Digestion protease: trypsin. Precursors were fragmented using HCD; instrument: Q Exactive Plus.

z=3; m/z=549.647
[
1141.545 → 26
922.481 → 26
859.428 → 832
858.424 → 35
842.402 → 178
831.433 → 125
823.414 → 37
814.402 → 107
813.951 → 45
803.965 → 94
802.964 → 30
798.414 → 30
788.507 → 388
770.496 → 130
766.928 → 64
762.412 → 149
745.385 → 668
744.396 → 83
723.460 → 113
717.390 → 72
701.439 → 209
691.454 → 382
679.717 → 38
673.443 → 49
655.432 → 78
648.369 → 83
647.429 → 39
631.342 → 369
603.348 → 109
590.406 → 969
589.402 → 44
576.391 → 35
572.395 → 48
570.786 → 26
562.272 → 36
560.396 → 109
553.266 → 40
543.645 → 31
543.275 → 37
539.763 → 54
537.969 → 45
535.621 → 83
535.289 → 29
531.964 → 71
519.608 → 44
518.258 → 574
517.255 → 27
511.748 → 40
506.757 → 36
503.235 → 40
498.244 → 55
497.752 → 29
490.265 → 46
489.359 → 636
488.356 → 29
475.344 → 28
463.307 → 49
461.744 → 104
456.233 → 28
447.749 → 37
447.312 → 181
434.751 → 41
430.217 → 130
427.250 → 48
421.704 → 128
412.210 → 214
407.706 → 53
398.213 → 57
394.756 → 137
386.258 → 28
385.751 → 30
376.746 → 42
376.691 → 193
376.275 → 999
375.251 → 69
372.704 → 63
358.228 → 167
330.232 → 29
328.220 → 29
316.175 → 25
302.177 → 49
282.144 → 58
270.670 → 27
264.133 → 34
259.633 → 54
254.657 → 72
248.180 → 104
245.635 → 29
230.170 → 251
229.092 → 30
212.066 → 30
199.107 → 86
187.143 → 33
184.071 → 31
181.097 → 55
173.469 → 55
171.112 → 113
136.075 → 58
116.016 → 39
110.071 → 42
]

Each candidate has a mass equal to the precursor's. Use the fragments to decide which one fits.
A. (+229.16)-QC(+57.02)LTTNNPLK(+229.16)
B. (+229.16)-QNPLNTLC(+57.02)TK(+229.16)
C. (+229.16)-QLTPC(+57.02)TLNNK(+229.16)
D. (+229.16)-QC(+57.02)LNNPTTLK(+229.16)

Choose D, (+229.16)-QC(+57.02)LNNPTTLK(+229.16). Matched fragment ions of the b and y series: 5 for A, 2 for B, 2 for C and 11 for D.

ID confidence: high
Labelled peaks:
internal PT-CO: 171.112
internal PT-H2O: 181.097
internal PT: 199.107
internal NN: 229.092
whole tag: 230.170
a1: 330.232
b1: 358.228
y1: 376.275
y5-H2O++: 385.751
y5++: 394.756
y2: 489.359
a2: 490.265
b2: 518.258
prec-H2O+++: 543.645
y3-H2O: 572.395
y3: 590.406
a3: 603.348
b3: 631.342
y4-H2O: 673.443
y4: 691.454
a4: 717.390
b4: 745.385
y5-H2O: 770.496
y5: 788.507
a5: 831.433
b5-NH3: 842.402
b5: 859.428
b8-NH3: 1141.545